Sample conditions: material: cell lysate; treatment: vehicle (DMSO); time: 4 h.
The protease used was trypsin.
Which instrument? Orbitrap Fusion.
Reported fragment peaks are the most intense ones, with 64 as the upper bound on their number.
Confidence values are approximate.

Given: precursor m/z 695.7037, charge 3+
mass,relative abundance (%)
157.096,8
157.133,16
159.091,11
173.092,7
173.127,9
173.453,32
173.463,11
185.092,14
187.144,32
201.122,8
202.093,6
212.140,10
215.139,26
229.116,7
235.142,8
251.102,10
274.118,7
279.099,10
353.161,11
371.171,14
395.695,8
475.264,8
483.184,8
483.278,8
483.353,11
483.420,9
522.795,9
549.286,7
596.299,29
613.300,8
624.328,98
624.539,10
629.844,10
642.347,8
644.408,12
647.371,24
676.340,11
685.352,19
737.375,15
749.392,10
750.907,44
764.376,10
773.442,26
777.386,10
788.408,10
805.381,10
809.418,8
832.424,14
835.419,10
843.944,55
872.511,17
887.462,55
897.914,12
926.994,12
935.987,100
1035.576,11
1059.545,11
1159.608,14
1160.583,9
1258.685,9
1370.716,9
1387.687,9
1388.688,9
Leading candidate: LTPSWLEVDQENLRGTVK (strong, 90%)
Modified residues: none
Formula: C92H149N25O30
Calculated mass: 2084.0902 Da
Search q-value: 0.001
Observed mass: 2084.089 Da
What each peak is:
m/z 157.096: PS-CO internal
m/z 159.091: imm. W
m/z 173.127: TV-CO internal
m/z 185.092: PS internal
m/z 187.144: a2
m/z 201.122: TV internal
m/z 215.139: b2
m/z 274.118: SW internal
m/z 353.161: PSW-H2O internal
m/z 371.171: PSW internal
m/z 522.795: y9²⁺
m/z 613.300: PSWLE internal
m/z 624.328: y16³⁺
m/z 629.844: y11²⁺
m/z 685.352: y12-H2O²⁺
m/z 750.907: y13²⁺
m/z 809.418: b7-H2O
m/z 832.424: b14-H2O²⁺
m/z 843.944: y14²⁺
m/z 887.462: y15²⁺
m/z 926.994: y16-H2O²⁺
m/z 935.987: y16²⁺
m/z 1159.608: y10
m/z 1258.685: y11